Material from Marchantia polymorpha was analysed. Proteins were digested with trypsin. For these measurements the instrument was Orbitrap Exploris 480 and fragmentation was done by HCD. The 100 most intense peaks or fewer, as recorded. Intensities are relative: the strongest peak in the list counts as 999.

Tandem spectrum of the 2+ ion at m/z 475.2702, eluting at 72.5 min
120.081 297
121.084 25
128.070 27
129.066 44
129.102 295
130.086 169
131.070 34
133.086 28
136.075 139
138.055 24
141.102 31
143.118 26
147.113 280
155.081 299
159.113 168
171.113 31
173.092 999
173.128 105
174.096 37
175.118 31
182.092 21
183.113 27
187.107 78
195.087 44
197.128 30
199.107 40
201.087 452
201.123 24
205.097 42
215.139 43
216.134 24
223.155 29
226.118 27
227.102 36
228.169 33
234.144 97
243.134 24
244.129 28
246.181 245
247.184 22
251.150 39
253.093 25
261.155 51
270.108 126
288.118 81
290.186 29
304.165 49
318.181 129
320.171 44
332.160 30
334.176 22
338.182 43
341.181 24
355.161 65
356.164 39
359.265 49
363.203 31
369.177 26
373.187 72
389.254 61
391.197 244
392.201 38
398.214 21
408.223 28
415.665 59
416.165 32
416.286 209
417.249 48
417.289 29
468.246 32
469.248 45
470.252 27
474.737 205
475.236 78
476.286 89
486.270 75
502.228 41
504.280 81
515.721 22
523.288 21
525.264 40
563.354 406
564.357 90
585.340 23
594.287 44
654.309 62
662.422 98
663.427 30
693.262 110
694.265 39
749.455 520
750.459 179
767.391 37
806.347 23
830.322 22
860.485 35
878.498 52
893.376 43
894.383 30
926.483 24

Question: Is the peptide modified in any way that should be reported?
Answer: No, none to report.

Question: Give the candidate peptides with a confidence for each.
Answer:
1. AESVFGIVK (confidence 0.99)

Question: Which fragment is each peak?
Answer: a2 at 173.092; y7 at 749.455; b2 at 201.087; y5 at 563.354; F immonium at 120.081; y1-H2O at 129.102; y1 at 147.113; y2 at 246.181; SVFG internal at 391.197; y4 at 416.286; y7 iso1 at 750.459; y1-NH3 at 130.086; SV-CO internal at 159.113; FGI internal at 318.181; b3-H2O at 270.108; y6 at 662.422; y5 iso1 at 564.357; b3 at 288.118; SV internal at 187.107; y8 at 878.498; VFG internal at 304.165; y3 at 359.265; VFGI internal at 417.249; FG internal at 205.097; SVFG internal iso1 at 392.201; a2 iso1 at 174.096; y8-H2O at 860.485; y2-H2O at 228.169; GI internal at 171.113; y6 iso1 at 663.427; y4 iso1 at 417.289; GI-CO internal at 143.118; b4-H2O at 369.177; F immonium iso1 at 121.084; SVF internal at 334.176; y2 iso1 at 247.184
Probably co-isolated: GAPEQILELAHNK [z=3] - b2 at 129.066; b3 at 226.118; y2 at 261.155; b4 at 355.161; y3 at 398.214; y4 at 469.248